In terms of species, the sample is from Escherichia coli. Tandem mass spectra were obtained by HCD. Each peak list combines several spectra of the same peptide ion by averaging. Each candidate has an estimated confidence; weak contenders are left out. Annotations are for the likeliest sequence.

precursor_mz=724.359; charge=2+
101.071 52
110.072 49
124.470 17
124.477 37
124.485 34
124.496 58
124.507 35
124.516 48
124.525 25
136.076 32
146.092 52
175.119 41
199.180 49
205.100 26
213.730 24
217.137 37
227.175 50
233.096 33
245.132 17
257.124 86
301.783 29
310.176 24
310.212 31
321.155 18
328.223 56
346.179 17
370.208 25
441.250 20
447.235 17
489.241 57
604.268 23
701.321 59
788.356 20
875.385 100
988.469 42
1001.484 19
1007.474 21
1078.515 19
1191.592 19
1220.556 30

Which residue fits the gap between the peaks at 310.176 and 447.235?
Observed 137.059, residue mass 137.059, matched to histidine (H).

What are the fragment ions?
310.18 -> y2+; 447.24 -> y3+; 1007.47 -> y7+; 1078.52 -> y8+; 1191.59 -> y9+; 257.12 -> b2+; 370.21 -> b3+; 441.25 -> b4+; 1001.48 -> b8+; 101.07 -> a1+; 110.07 -> imm. H; 136.08 -> imm. Y

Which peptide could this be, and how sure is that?
[Carbamidomethyl]-AQIAHFFEHYK [very high, 99%]

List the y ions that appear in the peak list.
y2, y3, y7, y8 and y9.

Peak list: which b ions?
b2, b3, b4 and b8.

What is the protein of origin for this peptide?
Inorganic pyrophosphatase (ppa, P0A7A9), residues 133 to 143.

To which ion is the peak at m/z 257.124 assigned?
The signal at m/z 257.124 is annotated b2+: the first 2 residues (AQ), charge 1+.